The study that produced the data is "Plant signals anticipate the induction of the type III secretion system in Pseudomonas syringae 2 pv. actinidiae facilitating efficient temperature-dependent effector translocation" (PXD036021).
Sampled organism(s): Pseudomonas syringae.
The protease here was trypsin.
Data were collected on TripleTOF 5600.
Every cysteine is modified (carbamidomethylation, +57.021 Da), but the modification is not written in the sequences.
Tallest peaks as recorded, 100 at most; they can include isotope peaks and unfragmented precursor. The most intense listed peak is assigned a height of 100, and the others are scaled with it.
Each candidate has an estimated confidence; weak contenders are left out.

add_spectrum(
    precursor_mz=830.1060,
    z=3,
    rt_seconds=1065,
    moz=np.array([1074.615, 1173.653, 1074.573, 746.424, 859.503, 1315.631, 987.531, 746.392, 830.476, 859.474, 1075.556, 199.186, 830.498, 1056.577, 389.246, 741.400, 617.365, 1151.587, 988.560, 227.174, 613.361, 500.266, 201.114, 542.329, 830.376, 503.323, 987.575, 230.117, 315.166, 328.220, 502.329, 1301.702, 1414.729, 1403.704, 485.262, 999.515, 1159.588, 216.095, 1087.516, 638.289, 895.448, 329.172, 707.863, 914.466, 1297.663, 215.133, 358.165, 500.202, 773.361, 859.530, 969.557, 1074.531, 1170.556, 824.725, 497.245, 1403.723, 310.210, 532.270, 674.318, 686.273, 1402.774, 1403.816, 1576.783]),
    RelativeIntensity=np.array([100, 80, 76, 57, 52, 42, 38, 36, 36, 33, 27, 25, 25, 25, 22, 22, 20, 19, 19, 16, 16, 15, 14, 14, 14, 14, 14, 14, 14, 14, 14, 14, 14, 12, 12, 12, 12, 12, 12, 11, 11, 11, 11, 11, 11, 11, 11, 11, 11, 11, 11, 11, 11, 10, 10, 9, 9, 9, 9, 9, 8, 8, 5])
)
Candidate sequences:
#1 IITVDAQGNSSTQVSQIEDLITR: 99%
PTMs: none; Molecular formula: C104H178N30O40; Error: +5.8 ppm; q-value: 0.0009; Measured neutral mass: 2487.296 Da
Assignments: 1173.653 is y10+, 1074.573 is y9+, 1315.631 is b13+, 987.531 is y8+, 746.392 is y6+, 859.474 is y7+, 1056.577 is y9-H2O+, 389.246 is y3+, 741.400 is b7+, 617.365 is y5+, 227.174 is b2+, 613.361 is b6+, 542.329 is b5+, 315.166 is internal QVS, 328.220 is b3+, 502.329 is y4+, 1301.702 is y11+, 1414.729 is b14+, 485.262 is y8-H2O++, 999.515 is b10+, 216.095 is internal SQ, 895.448 is b9-NH3+, 1297.663 is b13-H2O+, 1170.556 is b12-NH3+, 310.210 is b3-H2O+, 1402.774 is y12+, 1576.783 is y14+